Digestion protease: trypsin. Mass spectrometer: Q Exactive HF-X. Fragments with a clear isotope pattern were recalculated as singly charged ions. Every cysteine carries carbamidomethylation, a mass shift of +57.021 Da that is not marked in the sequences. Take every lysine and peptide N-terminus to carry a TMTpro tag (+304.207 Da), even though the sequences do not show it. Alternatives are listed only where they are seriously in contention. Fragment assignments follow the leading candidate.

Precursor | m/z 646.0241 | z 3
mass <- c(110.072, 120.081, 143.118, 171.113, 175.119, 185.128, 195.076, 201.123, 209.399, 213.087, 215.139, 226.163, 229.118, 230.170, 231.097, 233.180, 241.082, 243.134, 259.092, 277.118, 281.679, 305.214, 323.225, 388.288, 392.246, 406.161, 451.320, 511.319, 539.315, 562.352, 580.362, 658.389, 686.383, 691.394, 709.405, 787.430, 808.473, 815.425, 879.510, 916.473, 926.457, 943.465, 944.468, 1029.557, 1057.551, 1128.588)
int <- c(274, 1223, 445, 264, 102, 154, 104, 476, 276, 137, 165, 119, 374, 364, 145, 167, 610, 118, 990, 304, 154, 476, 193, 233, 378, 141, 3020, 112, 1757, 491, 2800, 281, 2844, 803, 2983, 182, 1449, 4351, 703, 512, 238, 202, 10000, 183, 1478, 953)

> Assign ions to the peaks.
[(451.320, "y1"), (226.163, "y1++"), (580.362, "y2"), (709.405, "y3"), (808.473, "y4"), (879.510, "y5"), (392.246, "b1"), (539.315, "b2"), (686.383, "b3"), (815.425, "b4"), (944.468, "b5"), (1057.551, "b6"), (1128.588, "b7"), (562.352, "y2-H2O"), (281.679, "y2-H2O++"), (691.394, "y3-H2O"), (926.457, "b5-H2O"), (511.319, "a2"), (658.389, "a3"), (787.430, "a4"), (916.473, "a5"), (1029.557, "a6"), (143.118, "int(AV-CO)"), (171.113, "int(AV)"), (185.128, "int(LA)"), (201.123, "int(VE-CO)"), (215.139, "int(EL-CO)"), (229.118, "int(VE)"), (231.097, "int(EE-CO)"), (241.082, "int(EE-H2O)"), (243.134, "int(EL)"), (259.092, "int(EE)"), (277.118, "int(FE)"), (406.161, "int(FEE)"), (120.081, "imm. F"), (305.214, "intact tag")]

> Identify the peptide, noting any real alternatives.
SFFEELAVEEK - 99%

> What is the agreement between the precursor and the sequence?
Since the calculated m/z is 646.0235, the error works out to +0.9 ppm.

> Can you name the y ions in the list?
y1, y2, y3, y4 and y5.

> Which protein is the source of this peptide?
ATP-binding cassette sub-family F member 1 (ABCF1, A0A9F2R8D3), residues 45 to 55.